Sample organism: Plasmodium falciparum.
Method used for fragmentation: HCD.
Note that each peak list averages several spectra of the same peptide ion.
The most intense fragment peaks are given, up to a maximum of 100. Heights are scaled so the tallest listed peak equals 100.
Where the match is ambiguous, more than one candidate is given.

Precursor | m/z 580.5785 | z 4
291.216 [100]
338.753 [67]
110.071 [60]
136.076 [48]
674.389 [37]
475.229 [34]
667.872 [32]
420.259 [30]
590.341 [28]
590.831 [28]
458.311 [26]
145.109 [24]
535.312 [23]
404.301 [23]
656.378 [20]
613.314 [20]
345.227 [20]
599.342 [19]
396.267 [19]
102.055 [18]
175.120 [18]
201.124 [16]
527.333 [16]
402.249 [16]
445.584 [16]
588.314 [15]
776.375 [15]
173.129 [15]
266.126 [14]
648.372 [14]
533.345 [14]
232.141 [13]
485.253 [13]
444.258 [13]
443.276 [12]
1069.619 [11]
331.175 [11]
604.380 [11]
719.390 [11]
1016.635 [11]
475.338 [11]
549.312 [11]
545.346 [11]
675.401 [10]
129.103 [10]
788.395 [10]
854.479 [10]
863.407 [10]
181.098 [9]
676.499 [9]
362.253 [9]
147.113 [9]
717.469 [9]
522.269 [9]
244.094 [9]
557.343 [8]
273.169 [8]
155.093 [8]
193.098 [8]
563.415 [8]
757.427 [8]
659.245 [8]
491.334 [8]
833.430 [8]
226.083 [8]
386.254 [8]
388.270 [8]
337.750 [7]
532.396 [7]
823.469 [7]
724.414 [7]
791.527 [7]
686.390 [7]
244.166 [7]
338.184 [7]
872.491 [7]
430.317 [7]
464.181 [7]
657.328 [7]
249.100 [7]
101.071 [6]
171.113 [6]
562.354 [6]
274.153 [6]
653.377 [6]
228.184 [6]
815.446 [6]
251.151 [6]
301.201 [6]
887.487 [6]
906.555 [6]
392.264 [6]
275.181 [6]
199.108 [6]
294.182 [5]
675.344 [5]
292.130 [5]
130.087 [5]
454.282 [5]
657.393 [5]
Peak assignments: y1 (291.216); y2 (563.415); y3 (676.499); y3²⁺ (338.753); y4 (791.527); y4²⁺ (396.267); y5 (906.555); y6 (1069.619); y6²⁺ (535.312); y7²⁺ (599.342); y8²⁺ (667.872); y8³⁺ (445.584); y9²⁺ (724.414); y11²⁺ (823.469); y11³⁺ (549.312); b1 (232.141); b2 (345.227); b3 (458.311); b4 (545.346); b5 (674.389); b7 (872.491); y7-H2O²⁺ (590.341); y7-NH3²⁺ (590.831); b4-H2O (527.333); b5-H2O (656.378); b7-H2O (854.479); a3 (430.317); int. PT-CO (171.113); int. LS-CO (173.129); int. PT-H2O (181.098); int. PT (199.108); int. LS (201.124); int. IH (251.151); int. HQ (266.126); int. QY (292.130); immonium Q (101.071); immonium E (102.055); immonium H (110.071); immonium Y (136.076); intact tag (145.109); b5-H2O isotope (657.393); b5 isotope (675.401)
Proposed sequence: (itraq4)-SILSEPTIHQYDDIK(itraq4)K(itraq4)
Estimated probability: 99%
Modifications: an iTRAQ 4-plex tag on the N-terminus, an iTRAQ 4-plex tag on K15 and an iTRAQ 4-plex tag on K16; Calculated monoisotopic mass: 2318.2847 Da; Share of listed intensity explained: 58%; Cleavages seen: 14 of 15; Stretches of unproven order: P6-T7